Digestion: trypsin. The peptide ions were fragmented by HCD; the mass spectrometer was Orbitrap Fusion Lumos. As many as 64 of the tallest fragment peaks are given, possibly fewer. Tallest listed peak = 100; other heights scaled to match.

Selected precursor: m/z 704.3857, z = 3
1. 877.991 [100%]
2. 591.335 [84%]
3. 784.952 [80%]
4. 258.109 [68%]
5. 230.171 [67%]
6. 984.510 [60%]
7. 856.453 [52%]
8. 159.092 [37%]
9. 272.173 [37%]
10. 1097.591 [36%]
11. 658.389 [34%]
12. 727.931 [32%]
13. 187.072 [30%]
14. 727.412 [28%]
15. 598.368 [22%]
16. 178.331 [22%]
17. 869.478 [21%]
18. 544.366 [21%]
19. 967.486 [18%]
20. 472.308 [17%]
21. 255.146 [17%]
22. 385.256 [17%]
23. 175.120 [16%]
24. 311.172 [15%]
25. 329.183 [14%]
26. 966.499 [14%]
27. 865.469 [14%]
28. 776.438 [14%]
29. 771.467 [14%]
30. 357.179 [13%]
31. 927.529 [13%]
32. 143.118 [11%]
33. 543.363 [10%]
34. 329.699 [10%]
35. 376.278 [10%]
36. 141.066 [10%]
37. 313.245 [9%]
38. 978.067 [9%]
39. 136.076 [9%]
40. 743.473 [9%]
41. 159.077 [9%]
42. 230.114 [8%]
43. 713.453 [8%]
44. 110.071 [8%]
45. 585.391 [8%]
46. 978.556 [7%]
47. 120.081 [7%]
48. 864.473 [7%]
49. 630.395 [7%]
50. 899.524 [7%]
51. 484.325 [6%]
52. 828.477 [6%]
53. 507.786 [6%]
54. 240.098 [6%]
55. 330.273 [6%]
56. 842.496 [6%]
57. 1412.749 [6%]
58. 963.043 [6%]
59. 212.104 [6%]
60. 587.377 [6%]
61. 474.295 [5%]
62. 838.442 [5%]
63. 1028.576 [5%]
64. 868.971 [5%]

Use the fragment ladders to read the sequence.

Precursor at m/z 704.3857 and 3+, hence neutral mass 2110.135 Da.

Series: y; read from: C-terminus; start: water plus a proton (19.018):
y1 175.120: +156.102 = R
y2 272.173: +97.053 = P
y3 385.256: +113.083 = L/I
y4 484.325: +99.069 = V
y5 598.368: +114.043 = N
y6 727.412: +129.044 = E
y7 856.453: +129.041 = E
y8 984.510: +128.057 = Q
y9 1097.591: +113.081 = L/I
From the last y ion to the whole peptide (MH+): 1013.55 = residues not identified by this step

The b ladder begins at 1.007 (a proton) and is read from the N-terminus:
b 187.072: +186.065 = a gap that could be W, or A + D, or E + G
b 258.109: +71.037 = A
b 357.179: +99.070 = V

From b 357.179, y 1097.591 and the neutral mass: 657.38 = residues not identified by this step

Combined: {186.065}AV{657.38}LQEENVLPR. These steps give only the mass of each gap. Each L may be isoleucine.

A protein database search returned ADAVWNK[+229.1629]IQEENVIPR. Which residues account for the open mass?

186.065 = AD (calculated 186.064)
657.38 = WNK[+229.1629] (calculated 657.380)
Calculated mass 2110.137 Da; observed 2110.135 Da.

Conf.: 0.99
Marked peaks: y1 175.120, y2 272.173, y3 385.256, y4 484.325, y5 598.368, y6 727.412, y7 856.453, y8 984.510, y9 1097.591, y10++ 727.931, y11++ 784.952, y12++ 877.991, y13++ 927.529, y14++ 963.043, b2 187.072, b3 258.109, b4 357.179, b7++ 507.786, y2-NH3 255.146, y7-H2O 838.442, y8-H2O 966.499, y8-NH3 967.486, y11-NH3++ 776.438, y12-NH3++ 869.478, b3-H2O 240.098, a2 159.077, a3 230.114, a4 329.183, NK[+229.1629] internal 472.308, NK[+229.1629]I internal 585.391, WNK[+229.1629] internal 658.389, NK[+229.1629]IQ internal 713.453, WNK[+229.1629]I internal 771.467, imm(W) 159.092, intact tag 230.171